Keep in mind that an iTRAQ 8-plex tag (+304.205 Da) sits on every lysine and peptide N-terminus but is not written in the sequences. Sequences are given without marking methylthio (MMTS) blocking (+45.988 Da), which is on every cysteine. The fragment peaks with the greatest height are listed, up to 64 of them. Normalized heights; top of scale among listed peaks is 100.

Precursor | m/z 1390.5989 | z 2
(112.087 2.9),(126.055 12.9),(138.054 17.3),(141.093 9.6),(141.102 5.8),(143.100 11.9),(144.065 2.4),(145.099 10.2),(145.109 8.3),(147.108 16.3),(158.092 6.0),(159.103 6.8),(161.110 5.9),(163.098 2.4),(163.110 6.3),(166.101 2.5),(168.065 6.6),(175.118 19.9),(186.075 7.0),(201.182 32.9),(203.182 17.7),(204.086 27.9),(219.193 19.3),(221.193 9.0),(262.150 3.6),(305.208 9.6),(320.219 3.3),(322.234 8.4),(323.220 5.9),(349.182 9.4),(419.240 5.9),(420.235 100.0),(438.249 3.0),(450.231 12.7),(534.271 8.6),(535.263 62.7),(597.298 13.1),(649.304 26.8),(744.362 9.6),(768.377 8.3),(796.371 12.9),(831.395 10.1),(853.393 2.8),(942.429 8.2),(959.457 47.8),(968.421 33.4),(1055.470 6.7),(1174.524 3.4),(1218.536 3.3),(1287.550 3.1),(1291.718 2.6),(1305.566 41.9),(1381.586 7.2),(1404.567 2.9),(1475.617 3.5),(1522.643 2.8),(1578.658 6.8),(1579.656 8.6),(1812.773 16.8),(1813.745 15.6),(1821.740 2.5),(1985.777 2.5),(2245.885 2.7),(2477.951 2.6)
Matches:
1) N(+0.98)N(+0.98)NFGDSFGTDSGSDQSFFTSSR - 90%
2) N(+0.98)NN(+0.98)FGDSFGTDSGSDQSFFTSSR - 5%
PTMs: deamidation on N1 and deamidation on N2; Theoretical neutral mass: 2779.1788 Da; Share of listed intensity explained: 61%; Bond coverage: 18 of 22; Protein's organism: Trichinella pseudospiralis; Order not fixed by the main ion series: G9-D11, G13-D15
Annotation (first sequence): y1 +R = 175.118, y2 +S = 262.150, y3 +S = 349.182, y4 +T = 450.231, y5 +F = 597.298, y6 +F = 744.362, y7 +S = 831.395, y8 +Q = 959.457, y11 +GSD = 1218.536, y12 +S = 1305.566, y15 +GTD = 1578.658, y17 +SF = 1812.773, y21 = 2245.885, b1 +N(+0.98) = 420.235, b2 +N(+0.98) = 535.263, b3 +N = 649.304, b4 +F = 796.371, b5 +G = 853.393, b6 +D = 968.421, b7 +S = 1055.470, b11 = 1475.617, b15 = 1821.740, y1-NH3 = 158.092, y8-NH3 = 942.429, y12-H2O = 1287.550, a4 = 768.377, p-H2O 2+ = 1381.586, imm R-NH3 = 112.087, y15 isotope = 1579.656

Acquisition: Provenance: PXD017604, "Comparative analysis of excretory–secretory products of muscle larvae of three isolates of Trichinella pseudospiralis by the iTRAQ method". The specimen is from Trichinella pseudospiralis. The sample: material: excretory-secretory products of muscle larvae; time: muscle larva stage; isolates mixed: USA, Australia, Russia (2 channels each). Digestion of the proteins employed trypsin. Mass spectrometer used: Q Exactive.